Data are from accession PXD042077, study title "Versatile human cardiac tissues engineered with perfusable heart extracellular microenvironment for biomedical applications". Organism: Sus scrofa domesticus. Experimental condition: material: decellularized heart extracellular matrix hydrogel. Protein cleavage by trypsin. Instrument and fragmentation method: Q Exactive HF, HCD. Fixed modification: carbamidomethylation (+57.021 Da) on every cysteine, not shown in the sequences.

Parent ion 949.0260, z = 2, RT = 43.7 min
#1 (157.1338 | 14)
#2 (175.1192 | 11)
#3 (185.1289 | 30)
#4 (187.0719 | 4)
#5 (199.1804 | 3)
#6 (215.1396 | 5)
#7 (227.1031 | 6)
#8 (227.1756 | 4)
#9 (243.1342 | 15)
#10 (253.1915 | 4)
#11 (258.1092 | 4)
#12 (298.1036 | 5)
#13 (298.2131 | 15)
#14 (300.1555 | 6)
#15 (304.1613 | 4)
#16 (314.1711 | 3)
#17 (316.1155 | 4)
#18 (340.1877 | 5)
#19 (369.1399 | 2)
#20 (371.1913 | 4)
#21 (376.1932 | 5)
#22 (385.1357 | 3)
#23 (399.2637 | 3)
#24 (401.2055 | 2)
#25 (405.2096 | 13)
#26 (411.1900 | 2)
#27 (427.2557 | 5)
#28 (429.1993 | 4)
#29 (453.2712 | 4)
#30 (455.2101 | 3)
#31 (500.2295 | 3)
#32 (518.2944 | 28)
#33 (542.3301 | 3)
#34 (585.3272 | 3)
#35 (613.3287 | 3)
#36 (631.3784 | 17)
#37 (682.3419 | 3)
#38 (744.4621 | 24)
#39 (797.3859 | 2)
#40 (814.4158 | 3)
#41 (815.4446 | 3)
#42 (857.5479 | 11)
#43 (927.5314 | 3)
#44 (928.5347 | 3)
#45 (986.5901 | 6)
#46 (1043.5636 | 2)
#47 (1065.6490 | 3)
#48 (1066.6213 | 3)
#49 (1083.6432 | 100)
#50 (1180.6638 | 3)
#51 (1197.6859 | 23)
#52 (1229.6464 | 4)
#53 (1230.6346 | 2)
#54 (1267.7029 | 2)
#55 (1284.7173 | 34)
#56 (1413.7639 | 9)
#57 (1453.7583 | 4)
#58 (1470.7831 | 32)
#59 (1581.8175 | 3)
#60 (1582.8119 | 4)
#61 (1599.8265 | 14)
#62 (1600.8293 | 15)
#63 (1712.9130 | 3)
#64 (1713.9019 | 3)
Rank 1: ALLEGESNPEILILTER, fairly high, 90%
Modified residues: none
Elemental formula: C83H141N21O29
Calculated mass: 1896.0204 Da
Precursor error: +9.0 ppm
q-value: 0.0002
Precursor neutral mass: 1896.037 Da
Order not fixed by the main ion series: A1-L2
Interpreted peaks:
a2: 157.1338
y1: 175.1192
b2: 185.1289
internal EG: 187.0719
internal LL-CO: 199.1804
internal LT: 215.1396
internal PE: 227.1031
internal LL: 227.1756
internal LE: 243.1342
internal EGE-H2O: 298.1036
b3: 298.2131
internal LEG: 300.1555
y2: 304.1613
internal EGE: 316.1155
internal PEI: 340.1877
a4: 399.2637
y3: 405.2096
b4: 427.2557
internal LEGE: 429.1993
internal PEIL: 453.2712
y4: 518.2944
y9^2+: 542.3301
y5: 631.3784
b7-H2O: 682.3419
y6: 744.4621
y7: 857.5479
y8: 986.5901
y9-NH3: 1066.6213
y9: 1083.6432
y10-NH3: 1180.6638
y10: 1197.6859
y11-NH3: 1267.7029
y11: 1284.7173
y12: 1413.7639
y13-NH3: 1453.7583
y13: 1470.7831
y14-H2O: 1581.8175
y14-NH3: 1582.8119
y14: 1599.8265
y14 isotope: 1600.8293
y15: 1712.9130
y15 isotope: 1713.9019